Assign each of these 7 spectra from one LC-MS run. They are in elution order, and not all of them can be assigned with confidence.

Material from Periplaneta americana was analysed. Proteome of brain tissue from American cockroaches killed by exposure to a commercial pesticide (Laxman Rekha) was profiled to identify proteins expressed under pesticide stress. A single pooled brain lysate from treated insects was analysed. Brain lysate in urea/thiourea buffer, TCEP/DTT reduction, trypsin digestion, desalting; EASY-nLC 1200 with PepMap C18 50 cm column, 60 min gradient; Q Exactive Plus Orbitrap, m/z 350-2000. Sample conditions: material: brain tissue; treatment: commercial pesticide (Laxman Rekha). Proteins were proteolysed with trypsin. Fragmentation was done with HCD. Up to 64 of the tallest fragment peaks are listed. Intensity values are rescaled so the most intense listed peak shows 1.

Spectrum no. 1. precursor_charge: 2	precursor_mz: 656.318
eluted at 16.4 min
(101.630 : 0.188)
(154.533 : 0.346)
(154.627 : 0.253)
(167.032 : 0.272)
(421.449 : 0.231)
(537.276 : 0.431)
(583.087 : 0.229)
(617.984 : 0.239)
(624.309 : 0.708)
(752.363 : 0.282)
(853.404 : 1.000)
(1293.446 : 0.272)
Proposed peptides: {"VSGSQTQSSFQR": "fairly high, 90%"}
Theoretical neutral mass: 1310.6215 Da
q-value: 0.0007
Taxon: Periplaneta americana
Annotated peaks: 537.276 y4 | 624.309 y5 | 752.363 y6 | 853.404 y7

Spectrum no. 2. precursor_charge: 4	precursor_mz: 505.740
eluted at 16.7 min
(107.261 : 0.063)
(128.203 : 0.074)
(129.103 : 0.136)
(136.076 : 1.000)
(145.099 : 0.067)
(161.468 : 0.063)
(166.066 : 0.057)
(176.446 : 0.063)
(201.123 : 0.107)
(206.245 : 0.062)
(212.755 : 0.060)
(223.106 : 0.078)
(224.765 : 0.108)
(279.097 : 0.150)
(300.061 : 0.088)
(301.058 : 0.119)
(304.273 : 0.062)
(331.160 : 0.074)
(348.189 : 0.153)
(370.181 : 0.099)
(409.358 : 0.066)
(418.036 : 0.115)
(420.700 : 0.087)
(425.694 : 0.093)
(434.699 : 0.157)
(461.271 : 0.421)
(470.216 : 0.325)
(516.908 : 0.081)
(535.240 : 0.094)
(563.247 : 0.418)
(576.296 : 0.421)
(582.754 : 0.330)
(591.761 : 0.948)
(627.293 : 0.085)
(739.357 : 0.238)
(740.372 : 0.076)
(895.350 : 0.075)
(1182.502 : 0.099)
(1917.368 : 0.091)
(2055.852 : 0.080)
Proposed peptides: {"GTRGEHTEAEGGVYDISNK": "fairly high, 90%"}
Theoretical neutral mass: 2018.9294 Da
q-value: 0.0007
Annotated peaks: 129.103 y1-H2O | 136.076 immonium Y | 201.123 internal-IS | 279.097 internal-YD | 331.160 y3-NH3 | 348.189 y3 | 370.181 b7 2+ | 425.694 b8-H2O 2+ | 434.699 b8 2+ | 461.271 y4 | 470.216 b9 2+ | 563.247 b11 2+ | 576.296 y5 | 582.754 b12-H2O 2+ | 591.761 b12 2+ | 739.357 b7 | 1182.502 b12

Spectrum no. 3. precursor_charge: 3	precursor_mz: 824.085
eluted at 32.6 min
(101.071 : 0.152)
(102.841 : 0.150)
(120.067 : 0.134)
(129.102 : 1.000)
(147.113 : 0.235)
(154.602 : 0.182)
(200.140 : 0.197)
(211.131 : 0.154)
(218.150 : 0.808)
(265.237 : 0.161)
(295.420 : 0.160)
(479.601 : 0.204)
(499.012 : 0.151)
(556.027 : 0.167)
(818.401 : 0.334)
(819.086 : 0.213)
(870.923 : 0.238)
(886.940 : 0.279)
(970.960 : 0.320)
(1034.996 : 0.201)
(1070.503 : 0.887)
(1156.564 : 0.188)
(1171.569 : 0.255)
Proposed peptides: {"KAQQELEEAEERADLAEQAIAK": "fairly high, 90%"}
Theoretical neutral mass: 2469.2347 Da
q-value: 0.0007
Taxon: Periplaneta americana
Annotated peaks: 101.071 immonium Q | 129.102 y1-H2O | 147.113 y1 | 200.140 b2 | 218.150 y2 | 818.401 precursor-NH3 3+ | 870.923 b15 2+ | 886.940 y16 2+ | 970.960 b17 2+ | 1034.996 b18 2+ | 1070.503 b19 2+ | 1156.564 b10 | 1171.569 y21 2+

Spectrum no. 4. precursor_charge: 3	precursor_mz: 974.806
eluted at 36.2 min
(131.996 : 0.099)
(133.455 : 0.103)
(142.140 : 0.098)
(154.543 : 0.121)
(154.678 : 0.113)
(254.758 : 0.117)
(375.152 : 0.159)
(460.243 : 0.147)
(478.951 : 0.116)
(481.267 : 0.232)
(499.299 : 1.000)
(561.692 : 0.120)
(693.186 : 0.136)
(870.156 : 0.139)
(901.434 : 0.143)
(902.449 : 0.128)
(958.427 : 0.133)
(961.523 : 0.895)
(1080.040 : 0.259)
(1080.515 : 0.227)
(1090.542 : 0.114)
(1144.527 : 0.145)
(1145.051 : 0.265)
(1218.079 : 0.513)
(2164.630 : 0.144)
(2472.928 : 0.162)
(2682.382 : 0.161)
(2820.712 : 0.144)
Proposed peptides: {"GTTDLFEGQTAHFEAQVEPLHDPNLR": "low, 60%"}
Annotated peaks: 375.152 b4 | 481.267 y8 2+ | 499.299 y4 | 961.523 y8 | 1080.040 y19 2+ | 1218.079 y21 2+

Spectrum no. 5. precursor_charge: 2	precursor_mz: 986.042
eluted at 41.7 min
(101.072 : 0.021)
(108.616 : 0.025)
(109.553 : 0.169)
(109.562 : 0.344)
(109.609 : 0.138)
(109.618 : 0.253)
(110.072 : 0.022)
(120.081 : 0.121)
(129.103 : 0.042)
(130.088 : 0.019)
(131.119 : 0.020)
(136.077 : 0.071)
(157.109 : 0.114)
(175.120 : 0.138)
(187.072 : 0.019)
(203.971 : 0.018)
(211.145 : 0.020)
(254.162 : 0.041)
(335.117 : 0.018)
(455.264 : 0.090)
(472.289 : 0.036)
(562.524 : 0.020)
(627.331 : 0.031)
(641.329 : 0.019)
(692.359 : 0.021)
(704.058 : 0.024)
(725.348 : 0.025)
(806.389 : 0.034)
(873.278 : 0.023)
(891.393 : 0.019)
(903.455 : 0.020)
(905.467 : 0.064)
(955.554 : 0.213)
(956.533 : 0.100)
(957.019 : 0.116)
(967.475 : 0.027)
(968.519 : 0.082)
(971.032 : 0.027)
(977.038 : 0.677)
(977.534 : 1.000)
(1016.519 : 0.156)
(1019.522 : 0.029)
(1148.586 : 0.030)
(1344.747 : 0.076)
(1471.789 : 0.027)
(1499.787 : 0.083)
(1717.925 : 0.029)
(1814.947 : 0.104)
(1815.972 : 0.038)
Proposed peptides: {"RPLMELFEPVSSLPLSR": "fairly high, 90%"}
Theoretical neutral mass: 1970.0659 Da
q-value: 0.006
Taxon: Periplaneta americana
Annotated peaks: 120.081 immonium F | 157.109 y1-H2O | 175.120 y1 | 211.145 internal-PL | 254.162 b2 | 455.264 y4-NH3 | 472.289 y4 | 627.331 b5 | 641.329 b11-H2O 2+ | 955.554 y9 | 977.038 precursor-H2O 2+ | 977.534 precursor-NH3 2+ | 1016.519 b8 | 1344.747 y12 | 1471.789 a13 | 1499.787 b13 | 1717.925 y15 | 1814.947 y16

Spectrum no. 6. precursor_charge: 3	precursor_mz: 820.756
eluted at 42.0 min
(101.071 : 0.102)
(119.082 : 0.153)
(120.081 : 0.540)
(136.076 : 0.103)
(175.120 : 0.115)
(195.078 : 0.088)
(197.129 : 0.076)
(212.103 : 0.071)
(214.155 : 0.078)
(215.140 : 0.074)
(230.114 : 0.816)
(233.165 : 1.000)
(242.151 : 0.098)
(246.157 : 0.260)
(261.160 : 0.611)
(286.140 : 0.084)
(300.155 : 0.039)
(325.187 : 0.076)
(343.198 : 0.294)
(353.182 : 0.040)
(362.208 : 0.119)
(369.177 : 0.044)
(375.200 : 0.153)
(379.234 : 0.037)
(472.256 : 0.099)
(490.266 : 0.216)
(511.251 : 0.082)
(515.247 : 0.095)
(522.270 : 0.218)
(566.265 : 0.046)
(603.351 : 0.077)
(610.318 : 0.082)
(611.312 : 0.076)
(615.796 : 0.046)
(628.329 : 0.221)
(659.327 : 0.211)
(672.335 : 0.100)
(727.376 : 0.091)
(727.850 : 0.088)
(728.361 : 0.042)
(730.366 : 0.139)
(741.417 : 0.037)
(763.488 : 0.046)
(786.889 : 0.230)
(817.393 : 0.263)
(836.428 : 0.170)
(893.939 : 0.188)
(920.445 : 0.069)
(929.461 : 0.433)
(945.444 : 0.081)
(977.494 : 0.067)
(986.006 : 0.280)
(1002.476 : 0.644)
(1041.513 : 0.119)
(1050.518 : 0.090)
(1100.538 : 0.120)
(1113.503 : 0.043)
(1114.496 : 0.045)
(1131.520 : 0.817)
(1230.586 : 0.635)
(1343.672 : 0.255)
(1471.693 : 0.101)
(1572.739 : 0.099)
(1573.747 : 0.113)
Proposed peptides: {"FITQIADVTQLVEGQSAHFEAR": "high, 99%"}
Theoretical neutral mass: 2459.2445 Da
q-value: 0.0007
Taxon: Periplaneta americana
Annotated peaks: 101.071 immonium Q | 120.081 immonium F | 175.120 y1 | 197.129 internal-IT-H2O | 212.103 internal-TQ-H2O | 214.155 internal-QI-CO | 215.140 internal-IT | 230.114 internal-TQ | 233.165 a2 | 242.151 internal-QI | 246.157 y2 | 261.160 b2 | 286.140 internal-ADV | 300.155 internal-IAD | 325.187 internal-ITQ-H2O | 343.198 internal-ITQ | 362.208 b3 | 375.200 y3 | 472.256 b4-H2O | 490.266 b4 | 522.270 y4 | 566.265 y10 2+ | 603.351 b5 | 615.796 y11 2+ | 659.327 y5 | 672.335 y12 2+ | 727.850 y13-NH3 2+ | 730.366 y6 | 786.889 y14 2+ | 817.393 y7 | 836.428 y15 2+ | 893.939 y16 2+ | 920.445 y17-H2O 2+ | 929.461 y17 2+ | 945.444 y8 | 977.494 y18-NH3 2+ | 986.006 y18 2+ | 1002.476 y9 | 1041.513 y19-NH3 2+ | 1113.503 y10-H2O | 1114.496 y10-NH3 | 1131.520 y10 | 1230.586 y11 | 1343.672 y12

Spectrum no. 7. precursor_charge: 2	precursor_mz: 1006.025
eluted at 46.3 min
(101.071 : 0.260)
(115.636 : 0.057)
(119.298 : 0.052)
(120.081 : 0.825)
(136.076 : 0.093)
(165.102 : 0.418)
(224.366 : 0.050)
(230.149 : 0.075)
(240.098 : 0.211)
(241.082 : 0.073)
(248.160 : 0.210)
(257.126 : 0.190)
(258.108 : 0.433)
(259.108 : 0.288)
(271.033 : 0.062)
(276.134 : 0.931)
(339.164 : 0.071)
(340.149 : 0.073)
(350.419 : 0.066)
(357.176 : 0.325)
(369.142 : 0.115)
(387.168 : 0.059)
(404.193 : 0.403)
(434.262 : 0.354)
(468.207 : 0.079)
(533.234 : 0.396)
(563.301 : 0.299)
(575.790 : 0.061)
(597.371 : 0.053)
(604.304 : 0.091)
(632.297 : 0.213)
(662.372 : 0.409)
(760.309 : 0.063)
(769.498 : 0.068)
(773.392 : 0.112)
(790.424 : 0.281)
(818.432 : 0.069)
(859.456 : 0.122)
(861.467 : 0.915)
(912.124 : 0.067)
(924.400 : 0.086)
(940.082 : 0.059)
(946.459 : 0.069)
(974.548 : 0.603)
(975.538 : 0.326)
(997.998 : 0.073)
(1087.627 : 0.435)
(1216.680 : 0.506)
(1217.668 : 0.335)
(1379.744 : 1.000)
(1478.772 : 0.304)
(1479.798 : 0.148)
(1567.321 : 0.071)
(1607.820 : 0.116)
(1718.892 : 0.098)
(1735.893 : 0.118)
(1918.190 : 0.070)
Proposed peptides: {"FQQEVYELLAQVESVTK": "high, 99%"}
Theoretical neutral mass: 2010.0310 Da
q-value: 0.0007
Taxon: Periplaneta americana
Annotated peaks: 101.071 immonium Q | 120.081 immonium F | 136.076 immonium Y | 230.149 y2-H2O | 240.098 internal-QE-H2O | 248.160 y2 | 257.126 internal-QQ | 258.108 internal-QE | 259.108 b2-NH3 | 276.134 b2 | 339.164 internal-QEV-H2O | 357.176 internal-QEV | 387.168 b3-NH3 | 404.193 b3 | 434.262 y4 | 533.234 b4 | 563.301 y5 | 604.304 a5 | 632.297 b5 | 662.372 y6 | 773.392 y7-NH3 | 790.424 y7 | 859.456 y15-H2O 2+ | 861.467 y8 | 924.400 b7 | 974.548 y9 | 1087.627 y10 | 1216.680 y11 | 1379.744 y12 | 1718.892 y15-NH3 | 1735.893 y15